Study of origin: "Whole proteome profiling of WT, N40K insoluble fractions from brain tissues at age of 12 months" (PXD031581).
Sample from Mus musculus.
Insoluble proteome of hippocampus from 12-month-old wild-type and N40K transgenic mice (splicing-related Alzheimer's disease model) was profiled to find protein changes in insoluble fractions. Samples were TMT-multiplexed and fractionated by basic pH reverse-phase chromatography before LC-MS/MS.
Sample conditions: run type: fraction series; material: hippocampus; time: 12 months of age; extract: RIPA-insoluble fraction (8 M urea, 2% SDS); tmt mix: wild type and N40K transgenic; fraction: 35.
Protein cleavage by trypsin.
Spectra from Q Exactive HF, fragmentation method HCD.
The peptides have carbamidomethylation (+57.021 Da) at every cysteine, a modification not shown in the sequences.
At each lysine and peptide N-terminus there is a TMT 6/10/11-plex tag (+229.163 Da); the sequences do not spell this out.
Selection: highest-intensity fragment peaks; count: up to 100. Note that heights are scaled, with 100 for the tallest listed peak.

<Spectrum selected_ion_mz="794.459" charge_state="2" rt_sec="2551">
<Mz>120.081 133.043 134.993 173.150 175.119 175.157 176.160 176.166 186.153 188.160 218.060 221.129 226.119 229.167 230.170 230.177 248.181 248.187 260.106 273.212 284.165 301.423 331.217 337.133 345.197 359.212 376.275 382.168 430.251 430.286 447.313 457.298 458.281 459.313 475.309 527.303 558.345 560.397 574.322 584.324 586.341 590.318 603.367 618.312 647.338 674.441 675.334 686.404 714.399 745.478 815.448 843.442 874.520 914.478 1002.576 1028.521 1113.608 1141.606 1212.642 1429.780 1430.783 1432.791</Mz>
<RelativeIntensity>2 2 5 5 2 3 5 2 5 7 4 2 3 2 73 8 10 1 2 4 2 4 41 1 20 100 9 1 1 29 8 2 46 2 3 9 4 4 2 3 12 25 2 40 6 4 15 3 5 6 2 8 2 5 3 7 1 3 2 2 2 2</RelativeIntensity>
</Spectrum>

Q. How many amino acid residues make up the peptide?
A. 10 residues.

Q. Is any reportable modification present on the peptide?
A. Modifications to report: none.

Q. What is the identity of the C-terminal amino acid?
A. Lysine [K].

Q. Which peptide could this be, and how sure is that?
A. DLQQEANLAK, very strong, 99%

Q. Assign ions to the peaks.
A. tag ion 230.170; b1 345.197; y1 376.275; a2 430.286; y2 447.313; b2 458.281; a3 558.345; y3 560.397; b3 586.341; y4 674.441; a4 686.404; b4 714.399; y5 745.478; a5 815.448; b5 843.442; y6 874.520; b6 914.478; y7 1002.576; b7 1028.521; y8-17 1113.608; b8 1141.606; b9 1212.642

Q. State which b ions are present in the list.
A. b1, b2, b3, b4, b5, b6, b7, b8 and b9.

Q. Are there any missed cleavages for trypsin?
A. No, none.